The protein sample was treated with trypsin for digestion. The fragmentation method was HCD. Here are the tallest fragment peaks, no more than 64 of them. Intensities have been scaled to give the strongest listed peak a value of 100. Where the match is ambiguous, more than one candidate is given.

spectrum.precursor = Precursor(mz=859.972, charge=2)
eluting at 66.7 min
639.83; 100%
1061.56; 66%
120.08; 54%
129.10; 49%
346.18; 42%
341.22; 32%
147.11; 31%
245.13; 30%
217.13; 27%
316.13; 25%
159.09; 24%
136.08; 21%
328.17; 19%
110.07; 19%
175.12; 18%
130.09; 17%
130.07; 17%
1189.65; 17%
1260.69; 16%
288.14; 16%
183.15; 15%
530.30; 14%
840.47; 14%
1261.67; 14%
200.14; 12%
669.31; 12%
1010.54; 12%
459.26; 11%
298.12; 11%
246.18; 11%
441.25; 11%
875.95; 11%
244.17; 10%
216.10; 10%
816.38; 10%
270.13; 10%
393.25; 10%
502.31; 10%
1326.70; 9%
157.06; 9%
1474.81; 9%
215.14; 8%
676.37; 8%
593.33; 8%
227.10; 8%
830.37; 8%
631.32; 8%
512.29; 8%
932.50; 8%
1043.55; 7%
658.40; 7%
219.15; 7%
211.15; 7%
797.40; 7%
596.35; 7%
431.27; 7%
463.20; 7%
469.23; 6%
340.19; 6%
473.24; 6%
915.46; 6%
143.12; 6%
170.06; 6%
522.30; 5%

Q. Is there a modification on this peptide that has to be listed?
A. Nope.

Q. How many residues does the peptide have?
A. The peptide is 15 residues long.

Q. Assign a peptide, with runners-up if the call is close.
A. {"PFTLAKPELEAEFVK": "99%"}

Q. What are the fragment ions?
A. imm. F = 120.08, y_1-H2O = 129.10, y_1-NH3 = 130.09, y_1 = 147.11, int. AK = 200.14, int. TL = 215.14, a_2 = 217.13, int. PE = 227.10, b_2 = 245.13, y_2 = 246.18, b_3-H2O = 328.17, int. PEL = 340.19, b_3 = 346.18, y_3 = 393.25, a_4 = 431.27, b_4-H2O = 441.25, b_4 = 459.26, int. PELE = 469.23, a_5 = 502.31, b_5-H2O = 512.29, y_4 = 522.30, b_5 = 530.30, y_5 = 593.33, b_6 = 658.40, int. PELEAE = 669.31, y_9-H2O = 1043.55, y_9 = 1061.56, y_10 = 1189.65, y_11 = 1260.69, b_12 = 1326.70, y_13 = 1474.81